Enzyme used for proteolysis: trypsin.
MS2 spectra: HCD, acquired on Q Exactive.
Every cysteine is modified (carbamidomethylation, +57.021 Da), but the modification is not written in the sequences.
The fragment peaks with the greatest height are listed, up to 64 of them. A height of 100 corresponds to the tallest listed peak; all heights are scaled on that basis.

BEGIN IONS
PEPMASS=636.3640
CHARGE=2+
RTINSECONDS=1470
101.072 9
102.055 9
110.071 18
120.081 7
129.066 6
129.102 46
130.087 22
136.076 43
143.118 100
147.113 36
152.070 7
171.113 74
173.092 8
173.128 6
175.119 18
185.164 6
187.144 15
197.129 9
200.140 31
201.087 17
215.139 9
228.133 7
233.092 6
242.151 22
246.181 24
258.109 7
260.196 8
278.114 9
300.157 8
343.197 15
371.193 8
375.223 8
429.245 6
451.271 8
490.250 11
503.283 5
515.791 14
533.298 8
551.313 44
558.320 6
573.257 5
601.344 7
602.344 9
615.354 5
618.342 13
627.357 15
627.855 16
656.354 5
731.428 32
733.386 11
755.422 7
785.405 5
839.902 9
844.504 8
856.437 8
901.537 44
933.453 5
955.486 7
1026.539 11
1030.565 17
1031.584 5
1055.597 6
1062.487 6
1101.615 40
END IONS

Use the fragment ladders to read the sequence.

At charge 2+, a precursor m/z of 636.3640 gives a neutral mass of 1270.713 Da.

The y ions, taken from the C-terminus, build up from water plus a proton (19.018):
y1 147.113: +128.095 = K
y2 246.181: +99.068 = V
y3 375.223: +129.042 = E
y4 490.250: +115.027 = D
y5 618.342: +128.092 = K
y6 731.428: +113.086 = L/I
y7 844.504: +113.076 = L/I
y8 901.537: +57.033 = G
y9 1030.565: +129.028 = E
y10 1101.615: +71.050 = A
End of the y ladder to MH+: 170.11 = tentatively A + V, or G + L/I, order unknown

Beginning at a proton (1.007), read the b ions from the N-terminus:
b2 171.113: +170.106 = tentatively A + V, or G + L/I, order unknown
b3 242.151: +71.038 = A
b4 371.193: +129.042 = E
b(n) 1026.539: +655.346 = an unresolved gap
Remainder from the last b ion to MH+ minus water: 227.17 = tentatively K + V, order unknown

That gives <gap 170.106>AEGLLKDEVK; these steps do not settle the rest. L stands for leucine or isoleucine, which have the same mass.

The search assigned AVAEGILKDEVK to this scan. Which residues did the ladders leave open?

170.106: AV, 170.106 by calculation
Its calculated mass is 1270.713 Da, and the precursor gives 1270.713.

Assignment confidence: high
Peak identities:
- y_1, 147.11
- y_2, 246.18
- y_3, 375.22
- y_4, 490.25
- y_5, 618.34
- y_6, 731.43
- y_7, 844.50
- y_8, 901.54
- y_8++, 451.27
- y_9, 1030.57
- y_9++, 515.79
- y_10, 1101.62
- y_10++, 551.31
- b_2, 171.11
- b_3, 242.15
- b_4, 371.19
- b_10, 1026.54
- y_1-H2O, 129.10
- y_1-NH3, 130.09
- a_2, 143.12
- a_4, 343.20
- p-H2O++, 627.36
- p-NH3++, 627.86
- internal AE-CO, 173.09
- internal AE, 201.09
- internal AEG, 258.11
- internal VAE, 300.16
- immonium E, 102.06